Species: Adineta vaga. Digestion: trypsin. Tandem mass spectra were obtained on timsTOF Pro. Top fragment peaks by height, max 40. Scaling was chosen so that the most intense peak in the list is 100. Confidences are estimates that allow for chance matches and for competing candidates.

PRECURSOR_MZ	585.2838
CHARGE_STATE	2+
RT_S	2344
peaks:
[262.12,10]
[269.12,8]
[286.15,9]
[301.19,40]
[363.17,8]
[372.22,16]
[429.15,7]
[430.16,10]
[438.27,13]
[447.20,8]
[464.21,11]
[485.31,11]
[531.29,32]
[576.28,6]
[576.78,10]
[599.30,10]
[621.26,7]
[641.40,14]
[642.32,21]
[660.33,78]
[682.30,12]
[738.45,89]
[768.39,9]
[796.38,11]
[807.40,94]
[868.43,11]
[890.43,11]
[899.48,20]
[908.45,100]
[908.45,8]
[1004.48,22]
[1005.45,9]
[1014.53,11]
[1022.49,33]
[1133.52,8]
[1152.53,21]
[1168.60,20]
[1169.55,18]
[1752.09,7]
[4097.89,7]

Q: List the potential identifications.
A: FNTFENEIR
Certainty: firm

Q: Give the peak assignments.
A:
- 908.45: y7+
- 807.40: y6+
- 660.33: y5+
- 1022.49: y8+
- 531.29: y4+
- 1004.48: y8-H2O+
- 642.32: y5-H2O+
- 890.43: y7-H2O+
- 262.12: b2+
- 363.17: b3+
- 621.26: b5-H2O+
- 576.28: prec-H2O++

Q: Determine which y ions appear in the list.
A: y4, y5, y6, y7 and y8.

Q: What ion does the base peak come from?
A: Peak m/z 908.45 -> y7+: the last 7 residues (TFENEIR), charge 1+.

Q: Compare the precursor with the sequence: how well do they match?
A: Error +1.5 ppm vs. calculated m/z 585.2829.